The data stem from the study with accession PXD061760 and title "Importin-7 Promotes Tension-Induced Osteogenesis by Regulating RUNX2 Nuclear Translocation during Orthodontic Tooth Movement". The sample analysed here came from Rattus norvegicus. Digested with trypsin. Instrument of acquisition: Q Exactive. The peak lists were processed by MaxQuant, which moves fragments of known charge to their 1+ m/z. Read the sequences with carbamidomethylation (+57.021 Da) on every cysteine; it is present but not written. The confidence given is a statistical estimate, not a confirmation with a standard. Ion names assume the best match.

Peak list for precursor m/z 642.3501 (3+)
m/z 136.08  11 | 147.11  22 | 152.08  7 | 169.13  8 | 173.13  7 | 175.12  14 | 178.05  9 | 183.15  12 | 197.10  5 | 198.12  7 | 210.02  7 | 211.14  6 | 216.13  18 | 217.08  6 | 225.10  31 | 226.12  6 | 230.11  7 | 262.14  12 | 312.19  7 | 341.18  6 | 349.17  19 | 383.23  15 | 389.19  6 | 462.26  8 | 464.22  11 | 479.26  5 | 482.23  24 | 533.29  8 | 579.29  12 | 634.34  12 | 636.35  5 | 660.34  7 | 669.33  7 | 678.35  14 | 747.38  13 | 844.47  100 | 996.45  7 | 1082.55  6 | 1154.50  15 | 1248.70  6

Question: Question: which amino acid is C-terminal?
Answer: The residue is lysine (K).

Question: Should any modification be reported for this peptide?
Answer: None.

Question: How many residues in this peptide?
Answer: A total of 19 residues.

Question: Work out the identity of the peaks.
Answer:
ion	m/z
y1+	147.11
PL-CO internal	183.15
a2+	197.10
SK-H2O internal	198.12
PL internal	211.14
SK internal	216.13
b2+	225.10
y2+	262.14
PLT internal	312.19
SGPV internal	341.18
y3+	349.17
PLTA internal	383.23
y4+	462.26
b5-H2O+	464.22
b5+	482.23
y5+	533.29
b6+	579.29
y6+	634.34
parent-H2O+++	636.35
b7-H2O+	660.34
b7+	678.35
b8-H2O+	747.38
y8+	844.47

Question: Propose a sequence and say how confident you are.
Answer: HSISGPVSTSKPLTALSDK
Confidence: 99%

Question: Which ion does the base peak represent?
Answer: At m/z 844.47: y8+, corresponding to the last 8 residues (PLTALSDK), charge 1+.

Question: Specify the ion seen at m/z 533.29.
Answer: m/z 533.29 is identified as y5+, representing the last 5 residues (ALSDK), charge 1+.

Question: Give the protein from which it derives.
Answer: Cytospin-A (Specc1l, Q2KN99), residues 887 to 905.